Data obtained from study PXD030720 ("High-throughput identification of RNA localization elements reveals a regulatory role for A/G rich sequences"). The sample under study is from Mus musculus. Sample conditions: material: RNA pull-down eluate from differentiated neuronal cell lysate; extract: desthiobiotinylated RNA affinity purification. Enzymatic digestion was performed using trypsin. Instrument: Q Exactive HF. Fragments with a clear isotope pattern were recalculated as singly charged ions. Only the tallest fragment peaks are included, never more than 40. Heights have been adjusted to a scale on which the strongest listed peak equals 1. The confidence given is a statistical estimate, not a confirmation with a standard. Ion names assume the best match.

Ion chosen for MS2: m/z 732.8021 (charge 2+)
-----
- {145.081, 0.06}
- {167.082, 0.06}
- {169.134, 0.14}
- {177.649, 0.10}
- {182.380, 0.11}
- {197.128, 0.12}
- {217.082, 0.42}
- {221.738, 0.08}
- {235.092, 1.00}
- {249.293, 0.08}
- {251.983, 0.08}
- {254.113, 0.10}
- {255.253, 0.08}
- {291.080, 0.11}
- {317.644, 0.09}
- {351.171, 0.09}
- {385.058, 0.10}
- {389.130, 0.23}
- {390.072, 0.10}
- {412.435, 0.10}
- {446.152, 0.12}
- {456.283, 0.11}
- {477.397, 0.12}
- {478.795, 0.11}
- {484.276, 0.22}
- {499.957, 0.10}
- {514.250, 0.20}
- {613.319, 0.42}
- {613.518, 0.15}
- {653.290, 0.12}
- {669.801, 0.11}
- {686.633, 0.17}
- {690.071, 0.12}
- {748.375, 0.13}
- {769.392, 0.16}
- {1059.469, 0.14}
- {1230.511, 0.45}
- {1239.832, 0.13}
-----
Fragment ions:
y2+ +TD 235.092
b2+ +VP 197.128
b5+ +SSL 484.276
b6+ +E 613.319
b13+ 1230.511
y2-H2O+ 217.082
y4-H2O+ 389.130
a2+ 169.134
a5+ 456.283
int(PSSLE) 514.250
Candidate: VPSSLEGSEGDGDTD 0.90
PTMs: none
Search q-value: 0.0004
Protein: Pseudouridylate synthase 1 homolog (Pus1, Q9WU56)
Location: 409-423
Organism: Mus musculus